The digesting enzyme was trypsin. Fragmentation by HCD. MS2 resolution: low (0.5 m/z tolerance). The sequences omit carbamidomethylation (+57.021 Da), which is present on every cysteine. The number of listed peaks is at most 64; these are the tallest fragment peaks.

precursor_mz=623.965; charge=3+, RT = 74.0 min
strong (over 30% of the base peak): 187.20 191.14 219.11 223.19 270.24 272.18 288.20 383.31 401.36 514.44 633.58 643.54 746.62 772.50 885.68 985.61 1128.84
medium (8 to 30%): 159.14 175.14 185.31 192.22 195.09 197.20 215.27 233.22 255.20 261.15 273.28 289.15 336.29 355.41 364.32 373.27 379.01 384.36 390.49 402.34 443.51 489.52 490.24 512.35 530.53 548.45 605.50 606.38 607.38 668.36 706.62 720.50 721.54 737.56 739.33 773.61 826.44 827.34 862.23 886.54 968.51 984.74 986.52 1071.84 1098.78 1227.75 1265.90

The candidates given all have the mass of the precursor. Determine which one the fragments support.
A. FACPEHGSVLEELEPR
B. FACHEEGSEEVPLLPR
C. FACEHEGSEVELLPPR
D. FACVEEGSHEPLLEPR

The answer is FACPEHGSVLEELEPR, option A.

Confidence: confident, 99%
What each peak is: y1 +R 175.14, y2 +P 272.18, y3 +E 401.36, y4 +L 514.44, y5 +E 643.54, y6 +E 772.50, y7 +L 885.68, y7^2 443.51, y8 +V 984.74, y9 +S 1071.84, y10 +G 1128.84, y11 +H 1265.90, y11^2 633.58, y13^2 +PE 746.62, y14^2 +C 826.44, y15^2 +A 862.23, b9 985.61, b10 +L 1098.78, b11 +E 1227.75, y13-H2O^2 737.56, a2 191.14, b11-H2O^2 or b5 605.50, y3 13C 402.34, y6 13C 773.61, b9 13C 986.52